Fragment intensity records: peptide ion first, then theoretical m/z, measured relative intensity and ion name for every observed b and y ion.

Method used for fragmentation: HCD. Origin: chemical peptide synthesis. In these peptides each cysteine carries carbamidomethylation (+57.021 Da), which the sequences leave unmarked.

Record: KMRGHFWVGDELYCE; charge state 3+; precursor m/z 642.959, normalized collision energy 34
148.060	94	y1
308.091	100	y2
379.200	4	b6 2+
471.154	5	y3
472.240	22	b7 2+
521.774	30	b8 2+
550.285	10	b9 2+
607.798	55	b10 2+
610.324	15	b5
672.319	84	b11 2+
728.861	53	b12 2+
757.393	15	b6
810.393	12	b13 2+
943.472	9	b7
1042.540	7	b8
1214.589	3	b10

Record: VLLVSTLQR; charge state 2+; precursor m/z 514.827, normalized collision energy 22
175.119	3	y1
213.160	100	b2
302.674	1	y5 2+
303.178	5	y2
326.244	51	b3
352.208	1	y6 2+
408.751	26	y7 2+
416.262	5	y3
425.312	18	b4
465.293	7	y8 2+
512.344	3	b5
517.309	12	y4
604.341	79	y5
613.392	1	b6
703.410	58	y6
726.476	1	b7
816.494	81	y7
854.535	1	b8
929.578	4	y8

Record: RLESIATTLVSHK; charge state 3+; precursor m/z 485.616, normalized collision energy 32
147.113	9	y1
235.640	1	y4 2+
270.192	2	b2
284.172	21	y2
292.182	6	y5 2+
300.179	2	b5 2+
335.698	6	b6 2+
342.706	7	y6 2+
371.204	43	y3
386.222	7	b7 2+
393.229	10	y7 2+
399.235	13	b3
428.748	4	y8 2+
470.272	65	y4
486.267	89	b4
583.356	54	y5
599.351	100	b5
654.867	3	b12 2+
670.388	74	b6
684.404	48	y6
771.436	16	b7
785.452	37	y7
856.489	17	y8
872.484	16	b8
985.568	3	b9

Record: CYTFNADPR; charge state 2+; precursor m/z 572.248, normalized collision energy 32
175.119	7	y1
272.172	100	y2
324.101	9	b2
425.149	10	b3
458.236	1	y4
572.279	13	y5
719.347	8	y6
757.297	1	b6
820.395	22	y7
983.458	2	y8

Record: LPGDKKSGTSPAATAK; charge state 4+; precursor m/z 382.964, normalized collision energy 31
147.113	43	y1
195.621	4	y4 2+
211.144	13	b2
218.150	51	y2
279.666	53	y6 2+
319.198	55	y3
320.195	8	b6 2+
383.193	15	b4
390.235	100	y4
461.272	58	y5
472.588	15	y15 3+
486.261	66	b10 2+
558.325	35	y6
570.306	9	b12 2+
659.852	6	y14 2+

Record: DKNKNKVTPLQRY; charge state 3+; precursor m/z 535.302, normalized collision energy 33
182.081	6	y1
244.129	10	b2
290.166	1	y4 2+
338.182	2	y2
338.692	55	y5 2+
358.172	5	b3
364.706	15	b6 2+
389.216	15	y6 2+
414.240	35	b7 2+
464.764	37	b8 2+
466.241	13	y3
486.267	4	b4
502.798	2	y8 2+
559.819	3	y9 2+
569.833	1	b10 2+
579.325	14	y4
600.310	3	b5
623.867	6	y10 2+
633.862	1	b11 2+
676.378	100	y5
680.888	17	y11 2+
728.405	5	b6
777.425	41	y6
827.473	3	b7
876.494	9	y7
928.521	3	b8
1004.589	1	y8
1118.632	1	y9

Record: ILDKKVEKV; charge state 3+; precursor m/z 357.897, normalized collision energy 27
118.086	3	y1
227.175	5	b2
246.181	8	y2
301.697	1	y5 2+
342.202	3	b3
349.234	1	b6 2+
365.745	30	y6 2+
375.224	5	y3
423.258	39	y7 2+
474.292	7	y4
477.803	2	b8 2+
479.800	100	y8 2+
598.392	1	b5
602.387	15	y5
730.482	7	y6
845.509	7	y7

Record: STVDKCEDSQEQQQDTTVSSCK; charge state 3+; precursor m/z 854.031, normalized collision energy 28
189.087	26	b2
394.175	28	y3
403.182	14	b4
481.208	100	y4
580.276	33	y5
640.259	16	b11 2+
641.291	20	y11 2+
681.324	23	y6
768.318	20	b13 2+
782.371	34	y7
820.351	21	b7
897.398	76	y8
935.378	37	b8
935.392	37	y16 2+
1025.457	82	y9
1150.468	22	b10
1153.515	36	y10
1279.511	38	b11
1281.574	25	y11
1407.569	27	b12

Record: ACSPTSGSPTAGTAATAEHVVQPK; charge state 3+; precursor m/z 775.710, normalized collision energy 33
147.113	7	y1
232.075	67	b2
244.166	100	y2
319.107	30	b3
354.214	28	y6 2+
372.224	21	y3
416.160	2	b4
418.735	2	y7 2+
454.253	4	y8 2+
471.293	25	y4
504.777	8	y9 2+
540.296	8	y10 2+
570.361	12	y5
575.814	5	y11 2+
604.240	2	b6
626.338	5	y12 2+
654.849	11	y13 2+
661.261	2	b7
690.367	12	y14 2+
707.420	24	y6
740.891	6	y15 2+
748.293	3	b8
789.418	74	y16 2+
832.934	10	y17 2+
836.462	20	y7
861.444	13	y18 2+
904.961	19	y19 2+
907.500	22	y8
955.484	12	y20 2+
1004.011	31	y21 2+
1008.547	30	y9
1047.527	13	y22 2+
1079.584	27	y10
1150.621	18	y11
1251.669	8	y12
1308.691	26	y13
1379.728	10	y14
1480.775	4	y15
1577.828	15	y16
1664.860	1	y17
1721.882	1	y18

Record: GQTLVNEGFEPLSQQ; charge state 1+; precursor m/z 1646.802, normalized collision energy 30
147.076	6	y1
186.087	2	b2
275.135	5	y2
287.135	7	b3
362.167	12	y3
400.219	5	b4
499.287	3	b5
572.304	100	y5
701.346	10	y6
742.373	8	b7
905.436	3	y8
946.463	4	b9
1075.505	7	b10
1148.522	4	y10
1285.642	3	b12